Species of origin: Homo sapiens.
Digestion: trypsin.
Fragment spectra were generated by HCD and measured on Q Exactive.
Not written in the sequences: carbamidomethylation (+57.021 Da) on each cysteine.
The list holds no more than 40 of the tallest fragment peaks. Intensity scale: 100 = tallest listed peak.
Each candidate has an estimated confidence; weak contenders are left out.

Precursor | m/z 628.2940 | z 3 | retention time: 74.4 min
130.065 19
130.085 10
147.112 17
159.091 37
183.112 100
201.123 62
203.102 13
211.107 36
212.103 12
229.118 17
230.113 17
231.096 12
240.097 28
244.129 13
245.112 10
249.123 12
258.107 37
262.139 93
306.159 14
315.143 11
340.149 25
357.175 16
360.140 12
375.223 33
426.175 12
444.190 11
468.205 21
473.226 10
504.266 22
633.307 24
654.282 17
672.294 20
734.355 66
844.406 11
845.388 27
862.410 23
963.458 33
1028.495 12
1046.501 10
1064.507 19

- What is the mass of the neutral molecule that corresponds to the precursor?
  1881.860 Da, obtained as 3 × (m/z − 1.00728).

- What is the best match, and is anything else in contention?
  {"EVEQWFTTQTEELN[Deamidated]K": "99%"}

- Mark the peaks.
  147.112  y1
262.139  y2
375.223  y3
504.266  y4
633.307  y5
734.355  y6
862.410  y7
963.458  y8
1064.507  y9
229.118  b2
672.294  b5
130.085  y1-NH3
244.129  y2-H2O
245.112  y2-NH3
844.406  y7-H2O
845.388  y7-NH3
473.226  y8-H2O^2+
1046.501  y9-H2O
211.107  b2-H2O
340.149  b3-H2O
468.205  b4-H2O
654.282  b5-H2O
201.123  a2
203.102  internal TT
212.103  internal TQ-H2O
230.113  internal TQ
231.096  internal TE
240.097  internal EQ-H2O
249.123  internal FT
258.107  internal EQ
315.143  internal QW
357.175  internal VEQ
360.140  internal TEE
159.091  W immonium